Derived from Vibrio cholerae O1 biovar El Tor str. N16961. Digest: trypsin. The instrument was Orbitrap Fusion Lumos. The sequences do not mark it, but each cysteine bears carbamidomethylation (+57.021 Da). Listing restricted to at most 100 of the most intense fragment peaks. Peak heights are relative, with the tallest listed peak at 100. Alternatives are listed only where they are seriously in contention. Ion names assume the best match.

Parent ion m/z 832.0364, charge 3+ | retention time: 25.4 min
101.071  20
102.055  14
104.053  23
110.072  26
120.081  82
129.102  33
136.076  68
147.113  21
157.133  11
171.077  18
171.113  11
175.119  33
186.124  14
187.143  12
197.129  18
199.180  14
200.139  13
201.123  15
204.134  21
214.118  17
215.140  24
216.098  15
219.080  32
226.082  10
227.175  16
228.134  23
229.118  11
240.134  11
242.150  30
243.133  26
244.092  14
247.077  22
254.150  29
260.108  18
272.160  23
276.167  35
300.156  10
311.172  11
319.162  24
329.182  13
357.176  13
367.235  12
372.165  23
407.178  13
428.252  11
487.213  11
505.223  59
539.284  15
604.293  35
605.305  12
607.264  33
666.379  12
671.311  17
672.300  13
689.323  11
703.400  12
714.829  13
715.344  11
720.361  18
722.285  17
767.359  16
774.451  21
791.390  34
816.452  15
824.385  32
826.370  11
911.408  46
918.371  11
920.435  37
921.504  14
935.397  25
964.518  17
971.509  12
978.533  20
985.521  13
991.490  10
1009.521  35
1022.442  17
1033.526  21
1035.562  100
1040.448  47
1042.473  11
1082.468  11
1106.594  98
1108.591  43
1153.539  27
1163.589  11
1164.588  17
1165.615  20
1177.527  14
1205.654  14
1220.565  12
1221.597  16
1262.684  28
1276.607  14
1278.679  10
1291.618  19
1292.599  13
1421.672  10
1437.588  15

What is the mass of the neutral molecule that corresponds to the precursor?
2493.087 Da, from (m/z − 1.00728) × 3.

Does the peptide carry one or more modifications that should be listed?
No.

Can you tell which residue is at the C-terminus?
Lysine, i.e. K.

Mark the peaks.
y1 (147.11), y2 (204.13), y3 (319.16), y5 (505.22), y6 (604.29), y7 (767.36), y8 (824.39), y9 (911.41), y10 (1040.45), y11 (1153.54), b2 (247.08), b6 (722.29), b8 (935.40), b9 (1082.47), y1-H2O (129.10), y2-H2O (186.12), y5-H2O (487.21), y10-H2O (1022.44), y19-NH3++ (1042.47), b8-NH3 (918.37), a2 (219.08), precursor-NH3+++ (826.37), int(FMQ) (407.18), imm. Q (101.07), imm. E (102.06), imm. M (104.05), imm. F (120.08), imm. Y (136.08)

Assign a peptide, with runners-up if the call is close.
DMFDNVNVFMQIESGYVGEDGK
Estimated probability: 0.99

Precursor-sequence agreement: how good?
+1.8 ppm, based on a calculated m/z of 832.0349.

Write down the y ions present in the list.
y1, y2, y3, y5, y6, y7, y8, y9, y10 and y11.

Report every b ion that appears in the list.
b2, b6, b8 and b9.

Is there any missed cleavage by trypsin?
None present.